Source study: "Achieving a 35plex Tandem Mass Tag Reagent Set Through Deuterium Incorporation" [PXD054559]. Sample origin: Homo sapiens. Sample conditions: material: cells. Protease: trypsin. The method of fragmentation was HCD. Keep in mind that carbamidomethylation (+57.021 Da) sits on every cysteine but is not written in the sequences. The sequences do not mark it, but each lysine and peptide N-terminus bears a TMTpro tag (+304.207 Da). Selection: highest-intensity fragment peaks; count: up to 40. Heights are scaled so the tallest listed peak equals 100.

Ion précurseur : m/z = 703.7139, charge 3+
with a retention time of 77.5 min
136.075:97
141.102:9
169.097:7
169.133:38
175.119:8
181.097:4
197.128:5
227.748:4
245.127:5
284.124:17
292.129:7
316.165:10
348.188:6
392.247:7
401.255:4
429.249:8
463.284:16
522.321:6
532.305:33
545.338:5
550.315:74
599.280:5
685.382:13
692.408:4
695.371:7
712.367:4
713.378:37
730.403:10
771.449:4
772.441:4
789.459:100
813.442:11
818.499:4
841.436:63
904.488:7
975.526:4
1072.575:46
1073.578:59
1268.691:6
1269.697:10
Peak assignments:
- y1 +R, 175.119
- y5, 545.338
- y6 +F, 692.408
- y7 +P, 789.459
- y8 +D, 904.488
- y9 +A, 975.526
- y10 +P, 1072.575
- y12 +PV, 1268.691
- b1 +S, 392.247
- b2 +A, 463.284
- b3 +S, 550.315
- b4 +Y, 713.378
- b5 +Q, 841.436
- y2-NH3, 245.127
- y7-H2O, 771.449
- y7-NH3, 772.441
- b3-H2O, 532.305
- b4-H2O, 695.371
- a3, 522.321
- a4, 685.382
- a5, 813.442
- internal-PA-CO, 141.102
- internal-PA, 169.097
- internal-PV-CO, 169.133
- internal-PV, 197.128
- internal-PAD, 284.124
- internal-YQ, 292.129
- internal-PFA, 316.165
- internal-PFAI, 429.249
- internal-PADPFA, 599.280
- immonium Y, 136.075
- y10 isotope, 1073.578
Leading candidate: SASYQPVPADPFAIVSR
Posterior probability: 0.99
Modifications: only the fixed ones; Theoretical neutral mass: 2108.1227 Da; Backbone bonds with an ion: 12 of 16; Source protein: Angiomotin (AMOT, Q4VCS5); Residues: 417-433; Precursor neutral mass: 2108.120 Da; Stretches of unproven order: P6-V7, A13-S16